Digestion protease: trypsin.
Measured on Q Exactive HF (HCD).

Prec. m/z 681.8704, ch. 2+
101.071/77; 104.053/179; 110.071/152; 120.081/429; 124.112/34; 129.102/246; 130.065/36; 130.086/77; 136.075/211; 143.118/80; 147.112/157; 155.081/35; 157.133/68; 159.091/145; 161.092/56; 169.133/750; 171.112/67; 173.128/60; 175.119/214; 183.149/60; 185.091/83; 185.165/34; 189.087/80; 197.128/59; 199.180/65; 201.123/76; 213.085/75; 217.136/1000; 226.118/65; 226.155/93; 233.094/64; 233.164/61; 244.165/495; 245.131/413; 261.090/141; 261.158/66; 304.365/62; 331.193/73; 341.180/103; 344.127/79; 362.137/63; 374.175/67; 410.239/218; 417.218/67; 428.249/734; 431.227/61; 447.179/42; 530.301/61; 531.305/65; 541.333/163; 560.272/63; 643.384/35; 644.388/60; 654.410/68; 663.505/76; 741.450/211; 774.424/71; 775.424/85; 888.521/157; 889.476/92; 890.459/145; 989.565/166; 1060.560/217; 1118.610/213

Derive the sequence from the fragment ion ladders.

The precursor is at m/z 681.8704, its charge is 2+, and its neutral mass is 1361.726 Da.

y ladder from the C-terminus, baseline water + proton = 19.018:
y1 147.112: +128.094 = K
y2 244.165: +97.053 = P
y3 331.193: +87.028 = S
y4 428.249: +97.056 = P
y5 541.333: +113.084 = L/I
y6 654.410: +113.077 = L/I
y7 741.450: +87.040 = S
y8 888.521: +147.071 = F
y9 989.565: +101.044 = T
y10 1118.610: +129.045 = E
How far from the last y ion to MH+? 244.12 = a gap, perhaps F + P, or L/I + M

b series, read from the N-terminus, starting from a proton (1.007):
b2 245.131: +244.124 = a gap, perhaps F + P, or L/I + M
b3 374.175: +129.044 = E

Combined: <244.124>ETFSLLPSPK. These steps give only the mass of each gap. Leu and Ile weigh the same, so both are written L.

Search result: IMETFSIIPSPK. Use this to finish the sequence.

The gap of 244.124 is IM, calculated 244.125.
Calculated mass 1361.726 Da; observed 1361.726 Da.

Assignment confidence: 99%
Identified fragments: y1 at 147.112, y2 at 244.165, y3 at 331.193, y4 at 428.249, y5 at 541.333, y6 at 654.410, y7 at 741.450, y8 at 888.521, y9 at 989.565, y10 at 1118.610, b2 at 245.131, b3 at 374.175, y1-H2O at 129.102, y1-NH3 at 130.086, y2-H2O at 226.155, y4-H2O at 410.239, a2 at 217.136, internal SI-CO at 173.128, internal PS at 185.091, internal SI at 201.123, internal ME-CO at 233.094, internal ME at 261.090, internal MET-H2O at 344.127, internal MET at 362.137, imm. M at 104.053, imm. F at 120.081